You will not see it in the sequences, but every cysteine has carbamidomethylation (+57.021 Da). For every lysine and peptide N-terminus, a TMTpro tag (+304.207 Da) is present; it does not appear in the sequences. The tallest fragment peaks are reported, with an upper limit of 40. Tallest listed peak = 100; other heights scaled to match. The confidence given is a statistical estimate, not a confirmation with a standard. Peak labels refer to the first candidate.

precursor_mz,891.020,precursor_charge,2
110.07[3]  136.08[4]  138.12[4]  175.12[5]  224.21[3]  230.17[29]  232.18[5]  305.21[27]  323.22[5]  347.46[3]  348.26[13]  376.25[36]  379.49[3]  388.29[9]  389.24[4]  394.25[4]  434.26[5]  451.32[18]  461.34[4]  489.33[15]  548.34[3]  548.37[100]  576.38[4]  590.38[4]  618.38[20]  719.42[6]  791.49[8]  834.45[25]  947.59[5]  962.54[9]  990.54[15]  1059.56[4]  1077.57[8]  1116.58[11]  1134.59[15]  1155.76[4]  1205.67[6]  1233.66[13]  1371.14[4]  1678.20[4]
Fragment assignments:
| m/z | ion |
|---|---|
| 451.32 | y1+ +K |
| 548.37 | y2+ +P |
| 791.49 | y5+ +SGV |
| 947.59 | y7+ +GV |
| 376.25 | b1+ +A |
| 489.33 | b2+ +L |
| 618.38 | b3+ +E |
| 719.42 | b4+ +T |
| 834.45 | b5+ +D |
| 990.54 | b7+ +GV |
| 1077.57 | b8+ +S |
| 1134.59 | b9+ +G |
| 1233.66 | b10+ +V |
| 1059.56 | b8-H2O+ |
| 1116.58 | b9-H2O+ |
| 348.26 | a1+ |
| 461.34 | a2+ |
| 590.38 | a3+ |
| 962.54 | a7+ |
| 1205.67 | a10+ |
| 305.21 | intact tag |
Proposed peptide: ALETDGVSGVPK - high, 99%
Modified residues: only the fixed ones
Chemical formula: C66[13C]14H135N15[15N]4O25
Share of listed intensity explained: 78%
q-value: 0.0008
Protein: Polycomb protein Suz12 (Suz12, Q80U70)
Species: Mus musculus
Precursor neutral mass: 1780.025 Da
Order taken from the database: G6-V7

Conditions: Organism(s): Mus musculus. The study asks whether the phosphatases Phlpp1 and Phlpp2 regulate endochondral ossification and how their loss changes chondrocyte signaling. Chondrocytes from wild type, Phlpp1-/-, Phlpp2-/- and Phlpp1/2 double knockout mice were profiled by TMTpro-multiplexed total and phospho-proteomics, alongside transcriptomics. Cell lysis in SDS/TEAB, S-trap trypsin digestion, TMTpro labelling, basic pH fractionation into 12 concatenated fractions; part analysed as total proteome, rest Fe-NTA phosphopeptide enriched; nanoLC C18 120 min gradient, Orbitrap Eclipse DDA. Recorded for this sample: material: chondrocytes; extract: total protein (unenriched); fraction: 01. Digested with trypsin.